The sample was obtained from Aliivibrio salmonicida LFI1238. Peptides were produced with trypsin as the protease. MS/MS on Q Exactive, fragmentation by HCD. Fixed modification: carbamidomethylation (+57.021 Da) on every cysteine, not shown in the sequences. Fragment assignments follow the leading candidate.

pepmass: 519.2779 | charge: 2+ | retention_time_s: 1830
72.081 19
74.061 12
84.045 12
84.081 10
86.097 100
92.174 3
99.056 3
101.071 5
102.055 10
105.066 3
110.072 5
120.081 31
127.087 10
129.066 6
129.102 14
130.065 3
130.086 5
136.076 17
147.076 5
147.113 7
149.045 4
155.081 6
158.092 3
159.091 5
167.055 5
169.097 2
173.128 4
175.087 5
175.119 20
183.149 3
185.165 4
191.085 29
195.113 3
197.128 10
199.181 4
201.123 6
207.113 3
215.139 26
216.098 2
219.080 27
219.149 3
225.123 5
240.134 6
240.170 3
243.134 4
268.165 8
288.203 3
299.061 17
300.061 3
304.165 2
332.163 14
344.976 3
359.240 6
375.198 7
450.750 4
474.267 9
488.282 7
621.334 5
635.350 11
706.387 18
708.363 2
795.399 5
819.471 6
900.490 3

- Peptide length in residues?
  Number of residues: 9.

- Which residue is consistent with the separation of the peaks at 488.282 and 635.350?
  Delta = 147.068; match: phenylalanine (F) (residue mass 147.068).

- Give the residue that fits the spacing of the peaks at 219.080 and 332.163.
  gap=113.083; residue=leucine or isoleucine (L/I); residue mass=113.084

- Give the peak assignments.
  imm E-H2O: 84.045
imm L/I: 86.097
imm E: 102.055
imm F: 120.081
b2-CH4SO: 155.081
y1-NH3: 158.092
y1: 175.119
a2: 191.085
b2: 219.080
b3-CH4SO: 268.165
b3: 332.163
y3: 375.198
y4: 488.282
y5: 635.350
y6: 706.387
y7: 819.471

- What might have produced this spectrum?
  #1 M[Oxidation]ALAFIAER | high, 99%
Looks chimeric with: ELSSFDALR [z=2] - b2 243.134, y2 288.203, y3 359.240, y4 474.267, y5 621.334, y6 708.363, y7 795.399